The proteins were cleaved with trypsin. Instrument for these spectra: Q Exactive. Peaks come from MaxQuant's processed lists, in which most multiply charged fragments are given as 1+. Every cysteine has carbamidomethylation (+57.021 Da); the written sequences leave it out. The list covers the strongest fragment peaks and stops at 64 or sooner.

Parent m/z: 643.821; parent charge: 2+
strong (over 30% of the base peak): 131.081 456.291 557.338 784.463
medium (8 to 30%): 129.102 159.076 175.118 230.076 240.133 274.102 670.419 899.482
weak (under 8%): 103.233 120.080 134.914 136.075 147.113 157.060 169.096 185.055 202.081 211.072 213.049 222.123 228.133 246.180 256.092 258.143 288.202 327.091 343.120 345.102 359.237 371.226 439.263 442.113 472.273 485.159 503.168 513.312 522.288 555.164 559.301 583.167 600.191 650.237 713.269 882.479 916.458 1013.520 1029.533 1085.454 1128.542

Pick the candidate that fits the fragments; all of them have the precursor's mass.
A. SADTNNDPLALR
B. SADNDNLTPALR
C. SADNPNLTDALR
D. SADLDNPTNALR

B. Counting the matched b and y ions gives 7 for A, 13 for B, 8 for C and 7 for D.

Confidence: confident, 99%
Peaks accounted for: 131.081: a2, 159.076: b2, 169.096: internal-PA, 175.118: y1, 202.081: internal-DN-CO, 228.133: internal-NL, 230.076: internal-DN, 256.092: b3-H2O, 274.102: b3, 288.202: y2, 345.102: internal-DND, 359.237: y3, 439.263: y4-NH3, 456.291: y4, 485.159: b5-H2O, 503.168: b5, 557.338: y5, 600.191: b6-NH3, 670.419: y6, 713.269: b7-NH3, 784.463: y7, 899.482: y8, 1013.520: y9, 1128.542: y10